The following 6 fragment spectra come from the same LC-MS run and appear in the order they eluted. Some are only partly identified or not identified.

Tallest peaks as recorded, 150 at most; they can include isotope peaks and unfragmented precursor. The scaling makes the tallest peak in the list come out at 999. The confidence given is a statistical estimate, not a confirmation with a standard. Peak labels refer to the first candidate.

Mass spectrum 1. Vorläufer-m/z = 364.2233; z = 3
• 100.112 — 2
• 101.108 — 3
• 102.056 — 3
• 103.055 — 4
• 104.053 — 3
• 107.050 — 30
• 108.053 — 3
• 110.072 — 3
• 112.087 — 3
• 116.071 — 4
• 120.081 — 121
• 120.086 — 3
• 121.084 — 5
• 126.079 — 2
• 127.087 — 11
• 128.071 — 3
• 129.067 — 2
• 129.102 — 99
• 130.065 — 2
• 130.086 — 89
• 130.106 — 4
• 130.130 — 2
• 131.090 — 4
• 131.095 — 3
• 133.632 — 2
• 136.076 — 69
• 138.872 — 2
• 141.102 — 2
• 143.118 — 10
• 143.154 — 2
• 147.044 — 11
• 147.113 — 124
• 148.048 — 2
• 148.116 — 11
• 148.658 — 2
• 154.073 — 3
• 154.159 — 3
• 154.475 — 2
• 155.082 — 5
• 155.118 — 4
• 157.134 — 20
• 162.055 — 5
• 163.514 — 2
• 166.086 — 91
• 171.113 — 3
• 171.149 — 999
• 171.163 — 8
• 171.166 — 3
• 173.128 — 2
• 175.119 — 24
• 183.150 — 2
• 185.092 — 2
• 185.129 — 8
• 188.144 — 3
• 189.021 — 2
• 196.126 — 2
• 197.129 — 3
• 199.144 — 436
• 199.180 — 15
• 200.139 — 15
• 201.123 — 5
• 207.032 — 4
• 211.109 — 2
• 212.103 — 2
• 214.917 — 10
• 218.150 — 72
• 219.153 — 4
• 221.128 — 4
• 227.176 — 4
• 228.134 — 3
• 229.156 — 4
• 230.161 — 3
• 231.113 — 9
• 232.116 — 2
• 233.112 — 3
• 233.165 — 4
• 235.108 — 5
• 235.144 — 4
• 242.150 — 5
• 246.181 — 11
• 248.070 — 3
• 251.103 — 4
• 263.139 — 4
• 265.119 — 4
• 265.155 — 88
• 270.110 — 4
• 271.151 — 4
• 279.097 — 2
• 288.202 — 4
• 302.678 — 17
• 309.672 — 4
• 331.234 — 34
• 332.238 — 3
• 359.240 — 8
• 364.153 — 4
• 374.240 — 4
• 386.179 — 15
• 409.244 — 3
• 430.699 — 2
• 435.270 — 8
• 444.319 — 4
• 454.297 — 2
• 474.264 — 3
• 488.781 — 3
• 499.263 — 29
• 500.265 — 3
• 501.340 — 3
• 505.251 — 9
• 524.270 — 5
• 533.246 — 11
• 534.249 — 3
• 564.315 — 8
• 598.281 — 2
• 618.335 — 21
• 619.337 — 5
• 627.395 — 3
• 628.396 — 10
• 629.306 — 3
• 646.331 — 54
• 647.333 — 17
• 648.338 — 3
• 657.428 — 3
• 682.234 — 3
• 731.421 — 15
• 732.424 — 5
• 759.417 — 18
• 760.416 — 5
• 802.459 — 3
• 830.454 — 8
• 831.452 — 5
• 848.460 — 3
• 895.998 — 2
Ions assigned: {"147.113": "y1 +K", "218.150": "y2 +A", "331.234": "y3 +I", "444.319": "y4 +I", "488.781": "y8^2", "228.134": "b2 +LN", "499.263": "b4 +RD", "646.331": "b5 +F", "759.417": "b6 +I", "129.102": "y1-H2O", "130.086": "y1-NH3", "201.123": "y2-NH3", "211.109": "b2-NH3", "629.306": "b5-NH3", "200.139": "a2", "618.335": "a5", "731.421": "a6", "386.179": "internal NRD", "533.246": "internal NRDF", "101.108": "imm(K)", "112.087": "imm(R-NH3)", "120.081": "imm(F)", "121.084": "imm(F) isotope", "130.106": "y1-H2O isotope", "131.090": "y1-NH3 isotope", "148.116": "y1 isotope", "219.153": "y2 isotope", "332.238": "y3 isotope", "500.265": "b4 isotope", "534.249": "internal NRDF isotope", "619.337": "a5 isotope", "647.333": "b5 isotope", "648.338": "b5 2nd isotope", "732.424": "a6 isotope", "760.416": "b6 isotope"}
Likeliest peptide: LNRDFIIAK via the M+1 peak
Confidence in the match: confident, 99%

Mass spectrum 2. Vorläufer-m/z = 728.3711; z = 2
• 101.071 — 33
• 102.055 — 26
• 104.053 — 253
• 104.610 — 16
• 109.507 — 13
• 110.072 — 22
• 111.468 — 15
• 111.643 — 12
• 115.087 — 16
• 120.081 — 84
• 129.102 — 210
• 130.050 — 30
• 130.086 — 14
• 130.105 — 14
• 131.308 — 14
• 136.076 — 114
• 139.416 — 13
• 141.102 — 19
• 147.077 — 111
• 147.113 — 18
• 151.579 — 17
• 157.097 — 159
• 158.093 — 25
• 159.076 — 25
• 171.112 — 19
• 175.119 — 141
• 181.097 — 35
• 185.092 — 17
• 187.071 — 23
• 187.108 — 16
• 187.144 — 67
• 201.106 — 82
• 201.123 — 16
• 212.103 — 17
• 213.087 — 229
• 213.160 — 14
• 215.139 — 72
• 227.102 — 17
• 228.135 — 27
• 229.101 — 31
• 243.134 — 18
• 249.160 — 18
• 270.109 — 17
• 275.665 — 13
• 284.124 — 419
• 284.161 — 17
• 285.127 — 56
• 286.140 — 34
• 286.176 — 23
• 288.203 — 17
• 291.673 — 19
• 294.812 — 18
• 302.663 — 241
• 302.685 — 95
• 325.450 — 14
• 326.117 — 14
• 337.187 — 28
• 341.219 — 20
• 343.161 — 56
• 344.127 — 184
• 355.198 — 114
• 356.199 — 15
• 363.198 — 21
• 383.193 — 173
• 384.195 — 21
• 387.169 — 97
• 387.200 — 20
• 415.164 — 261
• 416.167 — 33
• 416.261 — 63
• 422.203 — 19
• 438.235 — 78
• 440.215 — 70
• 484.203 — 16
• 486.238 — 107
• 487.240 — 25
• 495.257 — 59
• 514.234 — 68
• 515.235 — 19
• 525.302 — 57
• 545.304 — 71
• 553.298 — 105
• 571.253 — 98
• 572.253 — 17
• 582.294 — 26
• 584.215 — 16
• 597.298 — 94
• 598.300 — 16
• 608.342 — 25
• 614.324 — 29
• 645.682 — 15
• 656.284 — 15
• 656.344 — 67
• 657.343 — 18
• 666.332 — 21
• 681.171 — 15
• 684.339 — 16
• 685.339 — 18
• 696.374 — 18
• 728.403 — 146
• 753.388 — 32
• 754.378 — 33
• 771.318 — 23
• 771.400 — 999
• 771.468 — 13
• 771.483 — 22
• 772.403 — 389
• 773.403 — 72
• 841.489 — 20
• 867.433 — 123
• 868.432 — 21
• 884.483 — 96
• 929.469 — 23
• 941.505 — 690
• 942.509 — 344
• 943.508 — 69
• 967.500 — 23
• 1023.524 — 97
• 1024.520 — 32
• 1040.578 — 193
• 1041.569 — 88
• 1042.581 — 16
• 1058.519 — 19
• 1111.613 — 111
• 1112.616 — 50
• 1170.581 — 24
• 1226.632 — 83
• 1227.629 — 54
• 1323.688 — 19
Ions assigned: {"175.119": "y1 +R", "288.203": "y2 +L", "416.261": "y3 +Q", "545.304": "y4 +E", "771.400": "y6 +PE", "884.483": "y7 +I", "941.505": "y8 +G", "1040.578": "y9 +V", "1111.613": "y10 +A", "1226.632": "y11 +D", "1323.688": "y12 +P", "229.101": "b2 +MP", "344.127": "b3 +D", "415.164": "b4 +A", "514.234": "b5 +V", "571.253": "b6 +G", "684.339": "b7 +I", "158.093": "y1-NH3", "753.388": "y6-H2O", "754.378": "y6-NH3", "326.117": "b3-H2O", "666.332": "b7-H2O", "201.106": "a2", "387.169": "a4", "486.238": "a5", "656.344": "a7", "129.102": "internal VG-CO", "157.097": "internal VG", "159.076": "internal DA-CO", "171.112": "internal AV", "185.092": "internal PD-CO", "187.071": "internal DA", "213.087": "internal PD", "227.102": "internal PE", "228.135": "internal AVG", "284.124": "internal PDA", "286.140": "internal DAV", "341.219": "internal AVGI", "343.161": "internal DAVG", "383.193": "internal PDAV", "440.215": "internal PDAVG", "484.203": "internal PEEQ", "553.298": "internal PDAVGI", "101.071": "imm(Q)", "102.055": "imm(E)", "104.053": "imm(M)", "130.105": "internal VG-CO isotope", "285.127": "internal PDA isotope", "384.195": "internal PDAV isotope", "416.167": "b4 isotope", "487.240": "a5 isotope", "515.235": "b5 isotope", "572.253": "b6 isotope", "657.343": "a7 isotope", "685.339": "b7 isotope", "772.403": "y6 isotope", "773.403": "y6 2nd isotope", "942.509": "y8 isotope", "943.508": "y8 2nd isotope", "1112.616": "y10 isotope", "1227.629": "y11 isotope"}
Likeliest peptide: MPDAVGIPEEQLR via the M+1 peak
Confidence in the match: confident, 99%

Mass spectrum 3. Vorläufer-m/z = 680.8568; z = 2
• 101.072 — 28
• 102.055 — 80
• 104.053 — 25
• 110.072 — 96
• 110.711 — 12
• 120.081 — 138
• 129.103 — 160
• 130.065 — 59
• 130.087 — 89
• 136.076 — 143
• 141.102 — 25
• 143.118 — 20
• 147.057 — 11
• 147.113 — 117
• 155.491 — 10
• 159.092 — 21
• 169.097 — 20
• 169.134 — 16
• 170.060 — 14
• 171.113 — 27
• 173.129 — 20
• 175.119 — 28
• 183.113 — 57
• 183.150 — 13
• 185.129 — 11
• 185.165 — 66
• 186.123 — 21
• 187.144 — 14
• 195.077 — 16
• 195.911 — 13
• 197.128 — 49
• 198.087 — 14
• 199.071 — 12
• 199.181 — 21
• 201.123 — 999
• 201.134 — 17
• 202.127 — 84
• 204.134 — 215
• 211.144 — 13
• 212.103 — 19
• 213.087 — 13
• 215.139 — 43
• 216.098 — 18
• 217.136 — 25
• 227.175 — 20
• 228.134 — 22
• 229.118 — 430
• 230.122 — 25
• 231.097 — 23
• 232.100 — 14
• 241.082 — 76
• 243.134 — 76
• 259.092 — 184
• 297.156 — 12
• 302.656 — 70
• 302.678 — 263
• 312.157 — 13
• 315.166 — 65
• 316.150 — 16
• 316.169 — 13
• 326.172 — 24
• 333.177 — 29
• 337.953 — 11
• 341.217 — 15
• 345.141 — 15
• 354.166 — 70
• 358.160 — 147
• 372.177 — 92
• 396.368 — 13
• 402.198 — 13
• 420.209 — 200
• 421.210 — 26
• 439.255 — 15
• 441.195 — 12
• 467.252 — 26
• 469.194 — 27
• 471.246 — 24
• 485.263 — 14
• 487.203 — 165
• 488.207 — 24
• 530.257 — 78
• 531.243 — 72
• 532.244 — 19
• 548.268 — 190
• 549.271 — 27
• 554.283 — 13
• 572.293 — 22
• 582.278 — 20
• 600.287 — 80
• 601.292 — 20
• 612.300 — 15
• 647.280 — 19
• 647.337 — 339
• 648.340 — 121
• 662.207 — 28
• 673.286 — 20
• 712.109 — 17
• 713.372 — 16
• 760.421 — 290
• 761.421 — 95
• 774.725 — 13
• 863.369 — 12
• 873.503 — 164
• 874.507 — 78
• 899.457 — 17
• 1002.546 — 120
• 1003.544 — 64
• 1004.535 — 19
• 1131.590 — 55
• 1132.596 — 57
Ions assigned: {"147.113": "y1 +K", "204.134": "y2 +G", "333.177": "y3 +E", "420.209": "y4 +S", "548.268": "y5 +Q", "647.337": "y6 +V", "760.421": "y7 +L", "873.503": "y8 +L", "1002.546": "y9 +E", "1131.590": "y10 +E", "229.118": "b2 +DL", "358.160": "b3 +E", "487.203": "b4 +E", "600.287": "b5 +L", "713.372": "b6 +L", "129.103": "y1-H2O", "130.087": "y1-NH3", "186.123": "y2-H2O", "315.166": "y3-H2O", "316.150": "y3-NH3", "402.198": "y4-H2O", "530.257": "y5-H2O", "531.243": "y5-NH3", "469.194": "b4-H2O", "582.278": "b5-H2O", "201.123": "a2", "572.293": "a5", "198.087": "internal QS-H2O", "199.181": "internal LL-CO", "215.139": "internal LE-CO", "216.098": "internal QS", "227.175": "internal LL", "228.134": "internal VQ", "231.097": "internal EE-CO", "241.082": "internal EE-H2O", "243.134": "internal LE", "259.092": "internal EE", "341.217": "internal LVQ", "345.141": "internal QSE", "354.166": "internal LEE-H2O", "372.177": "internal LEE", "485.263": "internal LEEL", "101.072": "imm(Q)", "102.055": "imm(E)", "202.127": "a2 isotope", "230.122": "b2 isotope", "316.169": "y3-H2O isotope", "421.210": "y4 isotope", "488.207": "b4 isotope", "532.244": "y5-NH3 isotope", "549.271": "y5 isotope", "601.292": "b5 isotope", "648.340": "y6 isotope", "761.421": "y7 isotope", "874.507": "y8 isotope", "1003.544": "y9 isotope", "1132.596": "y10 isotope"}
Likeliest peptide: DLEELLVQSEGK via the M+1 peak
Confidence in the match: confident, 99%

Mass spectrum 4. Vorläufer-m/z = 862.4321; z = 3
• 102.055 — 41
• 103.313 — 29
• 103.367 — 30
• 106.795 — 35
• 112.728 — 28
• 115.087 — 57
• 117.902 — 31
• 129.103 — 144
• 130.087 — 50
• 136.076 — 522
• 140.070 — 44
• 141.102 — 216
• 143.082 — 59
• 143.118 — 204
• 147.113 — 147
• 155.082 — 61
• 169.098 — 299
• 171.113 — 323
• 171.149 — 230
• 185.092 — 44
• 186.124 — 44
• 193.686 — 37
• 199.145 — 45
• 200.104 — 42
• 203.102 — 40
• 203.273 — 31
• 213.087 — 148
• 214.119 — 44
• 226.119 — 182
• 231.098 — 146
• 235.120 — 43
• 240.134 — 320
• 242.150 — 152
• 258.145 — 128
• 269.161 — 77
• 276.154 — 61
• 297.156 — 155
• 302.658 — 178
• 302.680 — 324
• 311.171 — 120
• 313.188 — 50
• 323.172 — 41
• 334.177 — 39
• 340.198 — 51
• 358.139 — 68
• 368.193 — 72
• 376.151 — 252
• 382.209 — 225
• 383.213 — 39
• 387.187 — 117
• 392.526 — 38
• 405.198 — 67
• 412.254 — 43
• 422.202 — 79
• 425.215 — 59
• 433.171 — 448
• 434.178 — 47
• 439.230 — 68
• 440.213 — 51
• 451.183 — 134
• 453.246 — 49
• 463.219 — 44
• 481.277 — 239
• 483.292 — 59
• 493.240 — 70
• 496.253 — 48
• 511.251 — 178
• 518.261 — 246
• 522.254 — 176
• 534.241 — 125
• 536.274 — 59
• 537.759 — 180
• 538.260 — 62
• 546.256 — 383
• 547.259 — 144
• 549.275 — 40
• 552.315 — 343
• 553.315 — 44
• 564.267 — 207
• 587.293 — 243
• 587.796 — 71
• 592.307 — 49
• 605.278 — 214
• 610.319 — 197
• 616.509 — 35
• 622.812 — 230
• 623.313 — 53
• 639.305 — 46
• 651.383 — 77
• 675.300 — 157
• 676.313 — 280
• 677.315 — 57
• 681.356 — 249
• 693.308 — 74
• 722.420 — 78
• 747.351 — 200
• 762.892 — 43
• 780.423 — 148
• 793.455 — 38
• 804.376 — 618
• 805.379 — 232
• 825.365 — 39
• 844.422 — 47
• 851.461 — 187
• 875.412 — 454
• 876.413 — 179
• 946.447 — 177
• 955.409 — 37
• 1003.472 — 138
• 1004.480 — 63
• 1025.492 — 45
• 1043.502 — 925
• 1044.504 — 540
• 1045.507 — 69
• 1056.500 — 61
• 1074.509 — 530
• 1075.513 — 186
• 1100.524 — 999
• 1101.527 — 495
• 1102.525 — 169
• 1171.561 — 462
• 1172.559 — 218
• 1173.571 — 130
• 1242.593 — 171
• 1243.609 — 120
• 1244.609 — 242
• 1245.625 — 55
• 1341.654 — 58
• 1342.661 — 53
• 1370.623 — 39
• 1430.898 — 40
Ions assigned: {"147.113": "y1 +K", "276.154": "y2 +E", "405.198": "y3 +E", "203.102": "y3^2", "534.241": "y4 +E", "605.278": "y5 +A", "676.313": "y6 +A", "747.351": "y7 +A", "804.376": "y8 +G", "875.412": "y9 +A", "946.447": "y10 +A", "1043.502": "y11 +P", "522.254": "y11^2", "1100.524": "y12 +G", "1171.561": "y13 +A", "1242.593": "y14 +A", "1341.654": "y15 +V", "231.098": "b2 +ET", "451.183": "b4 +YG", "564.267": "b5 +I", "693.308": "b6 +E", "1003.472": "b10", "1074.509": "b11 +A", "1244.609": "b13 +VA", "129.103": "y1-H2O", "130.087": "y1-NH3", "258.145": "y2-H2O", "387.187": "y3-H2O", "1025.492": "y11-H2O", "213.087": "b2-H2O", "376.151": "b3-H2O", "433.171": "b4-H2O", "546.256": "b5-H2O", "675.300": "b6-H2O", "1056.500": "b11-H2O", "102.055": "a1", "536.274": "a5", "115.087": "internal AA-CO", "141.102": "internal PA-CO", "143.082": "internal AA", "143.118": "internal GI-CO", "155.082": "internal GP", "169.098": "internal PA", "171.113": "internal GI", "200.104": "internal AAG", "214.119": "internal AAA", "226.119": "internal AGP", "240.134": "internal PAA", "242.150": "internal AAV", "297.156": "internal AAGP", "311.171": "internal PAAA", "313.188": "internal AAAV", "334.177": "internal YGI", "368.193": "internal PAAGA", "382.209": "internal PAAAA", "439.230": "internal PAAGAA", "463.219": "internal YGIE", "481.277": "internal PAAAAV", "136.076": "imm(Y)", "383.213": "internal PAAAA isotope", "434.178": "b4-H2O isotope", "547.259": "b5-H2O isotope", "677.315": "y6 isotope", "805.379": "y8 isotope", "876.413": "y9 isotope", "1004.480": "b10 isotope", "1044.504": "y11 isotope", "1045.507": "y11 2nd isotope", "1075.513": "b11 isotope", "1101.527": "y12 isotope", "1102.525": "y12 2nd isotope", "1172.559": "y13 isotope", "1173.571": "y13 2nd isotope", "1342.661": "y15 isotope"}
Likeliest peptide: ETYGIEPAAAAVAVAAGPAAGAAAEEEK
Confidence in the match: likely, 75%

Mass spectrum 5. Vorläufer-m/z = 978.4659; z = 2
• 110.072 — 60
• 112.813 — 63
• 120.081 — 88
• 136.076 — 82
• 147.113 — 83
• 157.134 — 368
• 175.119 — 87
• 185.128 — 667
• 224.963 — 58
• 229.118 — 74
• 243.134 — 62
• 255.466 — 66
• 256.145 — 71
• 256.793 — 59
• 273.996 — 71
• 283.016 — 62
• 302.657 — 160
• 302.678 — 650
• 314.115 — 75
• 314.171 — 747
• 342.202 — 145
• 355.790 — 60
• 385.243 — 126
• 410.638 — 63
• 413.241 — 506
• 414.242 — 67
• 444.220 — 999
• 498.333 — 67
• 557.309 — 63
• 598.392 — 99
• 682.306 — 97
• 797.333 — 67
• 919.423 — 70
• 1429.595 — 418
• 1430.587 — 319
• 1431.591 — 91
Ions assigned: {"147.113": "y1 +K", "682.306": "y6", "797.333": "y7 +D", "1429.595": "y12", "185.128": "b2 +AL", "314.171": "b3 +E", "413.241": "b4 +V", "157.134": "a2", "385.243": "a4", "229.118": "internal EV", "243.134": "internal LE", "342.202": "internal LEV", "136.076": "imm(Y)", "414.242": "b4 isotope", "1430.587": "y12 isotope", "1431.591": "y12 2nd isotope"}
Likeliest peptide: ALEVLPWEYGDSESMTK via the M+1 peak
Confidence in the match: probable, 90%

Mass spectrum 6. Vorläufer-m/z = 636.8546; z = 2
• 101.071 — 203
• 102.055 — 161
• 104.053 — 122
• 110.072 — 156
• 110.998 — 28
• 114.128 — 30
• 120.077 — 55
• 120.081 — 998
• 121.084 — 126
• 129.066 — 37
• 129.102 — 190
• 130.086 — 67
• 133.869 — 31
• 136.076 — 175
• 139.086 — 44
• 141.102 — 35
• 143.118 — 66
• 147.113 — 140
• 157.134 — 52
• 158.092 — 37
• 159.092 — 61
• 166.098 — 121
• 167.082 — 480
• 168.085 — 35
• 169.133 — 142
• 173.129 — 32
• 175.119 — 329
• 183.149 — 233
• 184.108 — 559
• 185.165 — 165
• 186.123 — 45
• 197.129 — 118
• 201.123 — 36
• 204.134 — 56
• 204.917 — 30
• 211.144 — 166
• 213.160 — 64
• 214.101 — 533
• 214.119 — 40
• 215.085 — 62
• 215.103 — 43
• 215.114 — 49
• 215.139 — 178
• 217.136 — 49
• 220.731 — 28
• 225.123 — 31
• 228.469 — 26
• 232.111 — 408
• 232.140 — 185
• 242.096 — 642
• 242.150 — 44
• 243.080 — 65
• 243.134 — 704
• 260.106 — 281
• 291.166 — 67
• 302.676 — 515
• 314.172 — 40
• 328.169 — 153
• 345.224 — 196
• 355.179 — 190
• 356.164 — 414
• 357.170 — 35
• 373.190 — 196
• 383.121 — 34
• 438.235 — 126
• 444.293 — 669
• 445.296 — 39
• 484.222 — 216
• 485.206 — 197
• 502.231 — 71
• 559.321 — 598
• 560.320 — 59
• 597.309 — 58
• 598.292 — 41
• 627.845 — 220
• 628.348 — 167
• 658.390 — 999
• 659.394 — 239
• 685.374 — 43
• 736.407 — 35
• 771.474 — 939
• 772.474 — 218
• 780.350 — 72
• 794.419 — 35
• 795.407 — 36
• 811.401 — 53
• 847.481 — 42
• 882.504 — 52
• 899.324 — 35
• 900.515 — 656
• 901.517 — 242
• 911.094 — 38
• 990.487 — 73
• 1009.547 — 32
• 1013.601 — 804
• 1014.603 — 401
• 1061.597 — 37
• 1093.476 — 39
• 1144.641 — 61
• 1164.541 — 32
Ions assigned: no ion series assigned
Likeliest peptide: unknown

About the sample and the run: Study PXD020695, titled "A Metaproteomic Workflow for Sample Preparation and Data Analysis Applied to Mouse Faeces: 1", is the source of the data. Sample conditions: organism: mouse gut metagenome; material: faeces. Enzyme: trypsin. Instrument used: Q Exactive HF. Fragmentation used: HCD.